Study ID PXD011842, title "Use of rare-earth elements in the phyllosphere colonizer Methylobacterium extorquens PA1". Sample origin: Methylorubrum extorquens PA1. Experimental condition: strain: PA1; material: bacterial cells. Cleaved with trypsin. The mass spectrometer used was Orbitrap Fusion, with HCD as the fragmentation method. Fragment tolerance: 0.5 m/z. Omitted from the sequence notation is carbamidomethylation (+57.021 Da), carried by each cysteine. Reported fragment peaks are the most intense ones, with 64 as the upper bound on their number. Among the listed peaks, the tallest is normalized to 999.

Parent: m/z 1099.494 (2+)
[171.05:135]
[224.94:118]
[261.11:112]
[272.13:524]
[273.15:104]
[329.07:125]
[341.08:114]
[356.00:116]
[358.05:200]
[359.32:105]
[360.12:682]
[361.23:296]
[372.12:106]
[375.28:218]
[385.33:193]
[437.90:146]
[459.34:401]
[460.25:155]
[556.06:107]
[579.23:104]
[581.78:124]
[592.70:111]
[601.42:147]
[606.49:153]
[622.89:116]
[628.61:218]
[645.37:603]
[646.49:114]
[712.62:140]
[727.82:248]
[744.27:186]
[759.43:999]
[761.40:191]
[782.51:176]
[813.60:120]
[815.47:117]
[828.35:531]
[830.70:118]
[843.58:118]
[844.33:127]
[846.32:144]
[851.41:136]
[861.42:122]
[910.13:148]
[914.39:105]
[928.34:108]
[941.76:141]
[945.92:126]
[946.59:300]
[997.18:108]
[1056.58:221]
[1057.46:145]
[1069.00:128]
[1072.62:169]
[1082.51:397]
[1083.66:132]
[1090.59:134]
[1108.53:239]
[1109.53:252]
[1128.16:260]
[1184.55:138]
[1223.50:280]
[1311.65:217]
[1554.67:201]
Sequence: TSTLNQDQSDYWNGEVGQR
Estimated probability: 90%
PTMs: none | Formula: C91H136N28O36 | Bonds covered: 5 of 18 | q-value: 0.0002 | Order not shown by the fragments: T1-S9, Y11-W12, N13-E15, G17-R19
Annotation:
360.12	y3
459.34	y4
759.43	y7
1108.53	y9
1223.50	y10
171.05	b2-H2O
272.13	b3-H2O
385.33	b4-H2O
375.28	a4
645.37	y6 or b6
460.25	y4 isotope